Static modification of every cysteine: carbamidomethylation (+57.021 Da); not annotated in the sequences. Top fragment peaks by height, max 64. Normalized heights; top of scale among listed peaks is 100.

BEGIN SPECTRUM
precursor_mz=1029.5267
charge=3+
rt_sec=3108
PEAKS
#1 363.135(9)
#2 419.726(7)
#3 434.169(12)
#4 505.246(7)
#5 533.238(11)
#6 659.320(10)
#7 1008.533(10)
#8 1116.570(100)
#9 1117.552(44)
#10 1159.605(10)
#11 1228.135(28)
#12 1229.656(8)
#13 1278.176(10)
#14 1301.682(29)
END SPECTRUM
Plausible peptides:
1. M(ox)SQAVVHNGTIYLAGQVGKPGETVTQQTR: 0.90
Modified residues: oxidation on M1 | Elemental formula: C131H216N40O44S | Calculated mass: 3085.5615 Da | Error: -1.0 ppm | Cleavages seen: 8 of 28 | Protein match: Endoribonuclease L-PSP (Pden_3910, A1B8Y2) | Residues: 13-41 | Protein's organism: Paracoccus denitrificans | Neutral mass: 3085.558 Da | Residues whose order the peaks leave open: M1-Q3, N8-Y12, L13-V17, G18-K19, P20-R29
Identified fragments: 1116.570 y10 | 1301.682 y12 +GK | 1159.605 y22++ | 1228.135 y23++ +H | 363.135 b3 +M(ox)SQ | 434.169 b4 +A | 533.238 b5 +V | 659.320 b12++ | 505.246 a5

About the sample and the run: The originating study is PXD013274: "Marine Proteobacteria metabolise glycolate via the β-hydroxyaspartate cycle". The sample material stems from Paracoccus denitrificans PD1222. Conditions of this sample: strain: PD1222; material: cells; time: mid-exponential phase; extract: SDS lysate, tryptic peptides (SP3). Proteins were digested with trypsin. The experiment used Q Exactive as its mass spectrometer.